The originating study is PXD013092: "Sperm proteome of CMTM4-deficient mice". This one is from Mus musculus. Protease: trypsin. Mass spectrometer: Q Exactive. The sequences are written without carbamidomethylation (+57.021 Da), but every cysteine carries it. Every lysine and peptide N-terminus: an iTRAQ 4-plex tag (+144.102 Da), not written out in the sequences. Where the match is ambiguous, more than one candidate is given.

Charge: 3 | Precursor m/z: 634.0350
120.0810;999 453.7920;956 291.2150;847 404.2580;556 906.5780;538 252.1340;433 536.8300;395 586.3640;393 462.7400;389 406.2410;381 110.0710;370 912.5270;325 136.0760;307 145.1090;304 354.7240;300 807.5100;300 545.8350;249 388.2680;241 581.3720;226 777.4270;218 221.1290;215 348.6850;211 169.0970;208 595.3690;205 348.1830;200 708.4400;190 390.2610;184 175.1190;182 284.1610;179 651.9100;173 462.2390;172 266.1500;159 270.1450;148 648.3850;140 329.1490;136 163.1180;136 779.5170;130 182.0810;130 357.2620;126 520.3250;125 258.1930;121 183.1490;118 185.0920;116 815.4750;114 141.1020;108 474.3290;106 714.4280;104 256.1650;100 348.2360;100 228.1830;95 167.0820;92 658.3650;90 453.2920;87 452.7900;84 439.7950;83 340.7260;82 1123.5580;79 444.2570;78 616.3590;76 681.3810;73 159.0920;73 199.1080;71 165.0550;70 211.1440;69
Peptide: GKPHVVPSVLPATFY
Match confidence: 99%
Mods: only the fixed ones | Formula: C86[13C]6H142N20[15N]2O21 | Calculated mass: 1899.0862 Da | Share of listed intensity explained: 59% | Backbone bonds with an ion: 9 of 14 | Organism: Mus musculus
Annotation:
immonium H	110.0710
immonium F	120.0810
immonium Y	136.0760
int. PA-CO	141.1020
intact tag	145.1090
int. PS-H2O	167.0820
int. PA	169.0970
y1	182.0810
int. LP-CO	183.1490
int. PS	185.0920
int. LP	211.1440
int. PAT-H2O	252.1340
int. VPS-H2O	266.1500
int. PAT	270.1450
int. VPS	284.1610
y2	329.1490
b4++	354.7240
b5++	404.2580
b6++	453.7920
b2	474.3290
b8-H2O++	536.8300
b8++	545.8350
b9-H2O++	586.3640
b9++	595.3690
b10++	651.9100
b4	708.4400
a5	779.5170
b5	807.5100
b6	906.5780